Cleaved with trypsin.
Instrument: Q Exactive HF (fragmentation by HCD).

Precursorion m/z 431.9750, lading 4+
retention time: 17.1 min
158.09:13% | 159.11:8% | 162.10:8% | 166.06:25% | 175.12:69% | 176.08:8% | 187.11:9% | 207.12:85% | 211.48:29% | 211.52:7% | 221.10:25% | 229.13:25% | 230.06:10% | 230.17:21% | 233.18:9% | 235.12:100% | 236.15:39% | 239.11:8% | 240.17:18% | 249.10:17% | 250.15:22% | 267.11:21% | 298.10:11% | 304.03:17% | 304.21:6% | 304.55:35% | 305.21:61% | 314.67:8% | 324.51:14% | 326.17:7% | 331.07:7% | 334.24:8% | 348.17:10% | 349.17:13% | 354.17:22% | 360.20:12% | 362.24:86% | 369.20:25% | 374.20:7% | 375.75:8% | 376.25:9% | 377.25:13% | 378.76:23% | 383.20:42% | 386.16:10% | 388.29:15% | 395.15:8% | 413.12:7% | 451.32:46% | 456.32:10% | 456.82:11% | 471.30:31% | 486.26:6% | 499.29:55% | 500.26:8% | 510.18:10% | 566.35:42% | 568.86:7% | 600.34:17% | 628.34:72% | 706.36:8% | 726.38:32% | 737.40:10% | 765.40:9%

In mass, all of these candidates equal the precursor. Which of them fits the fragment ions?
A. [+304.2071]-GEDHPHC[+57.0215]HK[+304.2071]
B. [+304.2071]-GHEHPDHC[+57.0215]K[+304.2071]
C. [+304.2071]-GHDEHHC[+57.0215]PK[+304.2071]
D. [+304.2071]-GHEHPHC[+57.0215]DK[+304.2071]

Final answer: D, [+304.2071]-GHEHPHC[+57.0215]DK[+304.2071].

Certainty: firm
Annotated peaks: 451.32 -> y(1) | 566.35 -> y(2) | 726.38 -> y(3) | 362.24 -> b(1) | 499.29 -> b(2) | 250.15 -> b(2)++ | 628.34 -> b(3) | 314.67 -> b(3)++ | 765.40 -> b(4) | 383.20 -> b(4)++ | 500.26 -> b(6)++ | 374.20 -> b(4)-H2O++ | 334.24 -> a(1) | 471.30 -> a(2) | 600.34 -> a(3) | 737.40 -> a(4) | 395.15 -> internal PHC[+57.0215] | 413.12 -> internal HC[+57.0215]D | 510.18 -> internal PHC[+57.0215]D | 305.21 -> tag ion